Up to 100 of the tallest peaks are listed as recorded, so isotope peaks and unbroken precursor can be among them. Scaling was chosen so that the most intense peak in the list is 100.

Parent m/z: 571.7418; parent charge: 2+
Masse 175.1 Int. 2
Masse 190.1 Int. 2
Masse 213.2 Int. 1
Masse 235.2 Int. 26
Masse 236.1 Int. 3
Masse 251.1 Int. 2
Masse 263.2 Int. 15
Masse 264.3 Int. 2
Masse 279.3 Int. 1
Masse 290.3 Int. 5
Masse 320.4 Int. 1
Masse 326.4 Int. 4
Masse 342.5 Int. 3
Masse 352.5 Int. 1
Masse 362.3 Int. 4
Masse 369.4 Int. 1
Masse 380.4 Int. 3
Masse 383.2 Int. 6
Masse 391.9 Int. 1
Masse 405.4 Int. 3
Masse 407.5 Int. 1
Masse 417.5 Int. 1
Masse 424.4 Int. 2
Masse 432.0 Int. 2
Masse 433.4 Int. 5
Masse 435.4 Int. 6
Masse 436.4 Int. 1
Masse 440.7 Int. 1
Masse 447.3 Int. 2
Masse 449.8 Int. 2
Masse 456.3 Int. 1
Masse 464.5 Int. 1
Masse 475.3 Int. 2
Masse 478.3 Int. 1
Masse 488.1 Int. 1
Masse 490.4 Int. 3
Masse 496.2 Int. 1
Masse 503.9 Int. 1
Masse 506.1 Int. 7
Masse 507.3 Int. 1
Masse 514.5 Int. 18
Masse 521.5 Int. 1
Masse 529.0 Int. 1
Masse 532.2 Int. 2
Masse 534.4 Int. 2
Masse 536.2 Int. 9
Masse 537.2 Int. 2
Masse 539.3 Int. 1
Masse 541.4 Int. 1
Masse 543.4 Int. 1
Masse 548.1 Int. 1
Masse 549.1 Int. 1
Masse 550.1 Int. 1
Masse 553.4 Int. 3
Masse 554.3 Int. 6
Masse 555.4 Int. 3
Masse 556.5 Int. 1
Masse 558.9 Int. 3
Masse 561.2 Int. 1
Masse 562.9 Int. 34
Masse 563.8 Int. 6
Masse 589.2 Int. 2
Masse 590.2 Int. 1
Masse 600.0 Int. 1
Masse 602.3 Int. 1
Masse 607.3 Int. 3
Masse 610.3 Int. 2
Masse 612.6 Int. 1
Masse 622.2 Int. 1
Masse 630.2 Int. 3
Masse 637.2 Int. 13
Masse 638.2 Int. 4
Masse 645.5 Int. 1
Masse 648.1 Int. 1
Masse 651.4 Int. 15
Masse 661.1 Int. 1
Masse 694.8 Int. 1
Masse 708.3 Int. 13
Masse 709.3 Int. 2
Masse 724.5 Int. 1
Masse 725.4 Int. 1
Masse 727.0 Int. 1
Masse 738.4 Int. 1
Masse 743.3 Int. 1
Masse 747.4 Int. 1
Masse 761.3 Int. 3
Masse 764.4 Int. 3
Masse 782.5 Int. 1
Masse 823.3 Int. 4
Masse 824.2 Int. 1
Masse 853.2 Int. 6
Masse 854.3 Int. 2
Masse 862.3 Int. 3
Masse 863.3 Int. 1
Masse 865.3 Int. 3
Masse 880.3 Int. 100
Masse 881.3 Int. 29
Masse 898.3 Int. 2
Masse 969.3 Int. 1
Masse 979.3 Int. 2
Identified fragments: y1 +R = 175.1, y2 +D = 290.3, y4 +MD = 536.2, y5 +T = 637.2, y6 +A = 708.3, y7 +D = 823.3, y8 +G = 880.3, y9^2 +V = 490.4, b2 +YV = 263.2, b5 +GDA = 506.1, b6 +T = 607.3, b8 +MD = 853.2, y8-H2O = 862.3, a2 = 235.2, parent-H2O^2 = 562.9, b5 M+1 = 507.3, y4 M+1 = 537.2, y5 M+1 = 638.2, y6 M+1 = 709.3, y7 M+1 = 824.2, b8 M+1 = 854.3, y8-H2O M+1 = 863.3, y8 M+1 = 881.3
Rank 1: YVGDATMDDR
Match confidence: 99%
Calculated mass: 1141.4710 Da
Explained intensity: 62%
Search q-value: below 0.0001
Protein: NADH dehydrogenase [ubiquinone] 1 alpha subcomplex subunit 10, mitochondrial (BEMITA_LOCUS1674, A0A9N9ZY87)
Position in protein: 111-120
Taxon: Bemisia tabaci
Stretches of unproven order: M7-D8

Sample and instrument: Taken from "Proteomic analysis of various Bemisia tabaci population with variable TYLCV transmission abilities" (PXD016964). Sample species: Bemisia tabaci. Sample details: material: whole adult insects; medium: cotton seedlings. Digestion: trypsin. The instrument was LTQ Orbitrap Velos. Low-resolution MS/MS; allow 0.5 m/z on fragment masses.